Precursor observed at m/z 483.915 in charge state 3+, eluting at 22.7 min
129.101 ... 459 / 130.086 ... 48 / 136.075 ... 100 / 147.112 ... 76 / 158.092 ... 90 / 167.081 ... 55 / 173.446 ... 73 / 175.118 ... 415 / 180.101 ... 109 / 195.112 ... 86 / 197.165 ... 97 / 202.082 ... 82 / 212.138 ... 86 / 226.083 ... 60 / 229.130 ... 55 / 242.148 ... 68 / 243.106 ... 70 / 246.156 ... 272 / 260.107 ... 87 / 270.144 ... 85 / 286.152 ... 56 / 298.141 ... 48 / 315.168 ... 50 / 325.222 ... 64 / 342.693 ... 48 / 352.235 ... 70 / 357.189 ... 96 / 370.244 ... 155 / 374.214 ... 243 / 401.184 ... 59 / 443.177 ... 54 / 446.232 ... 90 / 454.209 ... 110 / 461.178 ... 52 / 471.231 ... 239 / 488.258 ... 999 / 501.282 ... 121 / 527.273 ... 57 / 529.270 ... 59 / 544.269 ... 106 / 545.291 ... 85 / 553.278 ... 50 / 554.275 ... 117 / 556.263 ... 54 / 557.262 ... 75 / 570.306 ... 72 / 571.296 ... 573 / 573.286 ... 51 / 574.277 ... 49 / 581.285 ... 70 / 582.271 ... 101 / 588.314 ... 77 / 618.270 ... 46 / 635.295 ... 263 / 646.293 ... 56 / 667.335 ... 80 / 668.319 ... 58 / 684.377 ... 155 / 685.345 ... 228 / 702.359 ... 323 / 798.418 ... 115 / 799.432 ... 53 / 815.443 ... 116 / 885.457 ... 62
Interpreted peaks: {"158.092": "y1-NH3", "175.118": "y1", "202.082": "internal-SN", "229.130": "y2-NH3", "242.148": "internal-IQ", "246.156": "y2", "260.107": "internal-QM", "286.152": "b5-NH3²⁺", "315.168": "internal-SNL", "352.235": "b3-H2O", "357.189": "y3-NH3", "370.244": "b3", "374.214": "y3", "461.178": "internal-QMSN", "471.231": "y4-NH3", "488.258": "y4", "501.282": "b4", "570.306": "b5-H2O", "571.296": "b5-NH3", "588.314": "b5", "618.270": "y5-NH3", "635.295": "y5", "684.377": "y6-CH4SO", "702.359": "b6", "798.418": "b7-NH3", "815.443": "b7", "885.457": "y8-CH4SO"}
Best hit: KIQMSNLM[+15.9949]NQAR, 99%
Modifications: oxidation on M8
Chemical formula: C58H104N20O19S2
Calculated monoisotopic mass: 1448.7228 Da
Share of listed intensity explained: 61%
Backbone bonds with an ion: 9 of 11
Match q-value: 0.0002
Species: Mus musculus
Order not shown by the fragments: K1-Q3

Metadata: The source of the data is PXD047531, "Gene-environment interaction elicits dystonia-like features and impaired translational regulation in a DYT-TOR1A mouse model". The sample under study is from Mus musculus. Conditions of this sample: material: cerebral cortex; treatment: naive (no nerve injury); fraction: 5. Peptides were generated by digestion with trypsin. The peptide ions were fragmented by HCD; the mass spectrometer was Orbitrap Fusion.